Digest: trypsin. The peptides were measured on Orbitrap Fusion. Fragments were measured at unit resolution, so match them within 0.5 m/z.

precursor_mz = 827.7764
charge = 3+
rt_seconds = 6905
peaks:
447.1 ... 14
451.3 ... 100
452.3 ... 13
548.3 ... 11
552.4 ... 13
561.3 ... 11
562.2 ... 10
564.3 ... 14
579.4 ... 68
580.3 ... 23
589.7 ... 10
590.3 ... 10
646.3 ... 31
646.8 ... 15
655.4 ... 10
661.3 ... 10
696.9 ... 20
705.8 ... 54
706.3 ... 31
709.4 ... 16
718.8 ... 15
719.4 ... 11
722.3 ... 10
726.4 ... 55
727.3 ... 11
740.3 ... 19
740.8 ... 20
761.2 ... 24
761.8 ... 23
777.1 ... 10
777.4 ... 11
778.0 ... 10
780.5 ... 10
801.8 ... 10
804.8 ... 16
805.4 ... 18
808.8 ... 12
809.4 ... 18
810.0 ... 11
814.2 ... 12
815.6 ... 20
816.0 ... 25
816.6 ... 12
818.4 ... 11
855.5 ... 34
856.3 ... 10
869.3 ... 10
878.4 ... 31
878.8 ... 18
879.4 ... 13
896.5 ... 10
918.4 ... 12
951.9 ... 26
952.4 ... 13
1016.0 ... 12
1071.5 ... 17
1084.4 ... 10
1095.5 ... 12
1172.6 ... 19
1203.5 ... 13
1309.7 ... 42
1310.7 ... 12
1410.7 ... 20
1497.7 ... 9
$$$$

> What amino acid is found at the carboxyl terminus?
Lysine (K)

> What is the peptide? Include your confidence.
(tmtpro)-FQELGSETLTSEEFQK(tmtpro) 0.99

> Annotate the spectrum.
{"451.3": "y1", "579.4": "y2", "726.4": "y3", "855.5": "y4", "1071.5": "y6", "1172.6": "y7", "801.8": "y11^2", "709.4": "b3", "1309.7": "b9", "655.4": "b9^2", "1410.7": "b10", "705.8": "b10^2", "1497.7": "b11", "814.2": "b12^2", "878.4": "b13^2", "952.4": "b14^2", "646.3": "b9-H2O^2", "696.9": "b10-H2O^2", "552.4": "a2", "1016.0": "b15^2 or y15^2", "727.3": "y3 iso1", "856.3": "y4 iso1", "1310.7": "b9 iso1"}